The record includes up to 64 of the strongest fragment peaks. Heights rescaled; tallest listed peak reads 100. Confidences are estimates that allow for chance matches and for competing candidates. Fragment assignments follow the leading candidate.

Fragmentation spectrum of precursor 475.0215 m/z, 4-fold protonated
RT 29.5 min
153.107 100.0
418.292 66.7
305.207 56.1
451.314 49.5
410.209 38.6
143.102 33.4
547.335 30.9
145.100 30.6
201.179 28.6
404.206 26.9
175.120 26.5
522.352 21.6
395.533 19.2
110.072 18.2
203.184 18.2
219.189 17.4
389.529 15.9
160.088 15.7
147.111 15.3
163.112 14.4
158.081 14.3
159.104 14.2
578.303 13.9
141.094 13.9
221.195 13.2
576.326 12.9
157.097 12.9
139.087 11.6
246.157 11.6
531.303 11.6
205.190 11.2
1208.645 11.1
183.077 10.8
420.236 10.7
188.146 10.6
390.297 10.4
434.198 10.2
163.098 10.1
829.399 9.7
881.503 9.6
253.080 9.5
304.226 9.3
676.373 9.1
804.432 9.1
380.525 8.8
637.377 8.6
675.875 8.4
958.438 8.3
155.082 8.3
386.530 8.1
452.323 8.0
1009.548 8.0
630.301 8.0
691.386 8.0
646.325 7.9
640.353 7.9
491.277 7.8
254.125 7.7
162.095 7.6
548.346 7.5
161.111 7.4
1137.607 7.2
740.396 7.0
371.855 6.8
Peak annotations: 451.314 y1 +K(itraq8), 522.352 y2 +A, 637.377 y3 +D, 881.503 y5 +PF, 576.326 y7²⁺ +NR, 640.353 y8²⁺ +Q, 675.875 y9²⁺ +A, 740.396 y10²⁺ +E, 418.292 b1 +(itraq8)-I, 547.335 b2 +E, 390.297 a1, 676.373 y9²⁺ isotope
Possible identities:
1. (itraq8)-IEAQNRPFDAK(itraq8) - high
Formula: C70[13C]14H137N23[15N]2O24
Calculated mass: 1896.0679 Da
Cleavages seen: 8 of 10
Observed mass: 1896.057 Da

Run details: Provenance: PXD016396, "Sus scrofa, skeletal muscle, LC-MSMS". Sample source (organism): Sus scrofa domesticus. Cleaved with trypsin. Precursors were fragmented using HCD; instrument: Orbitrap Fusion.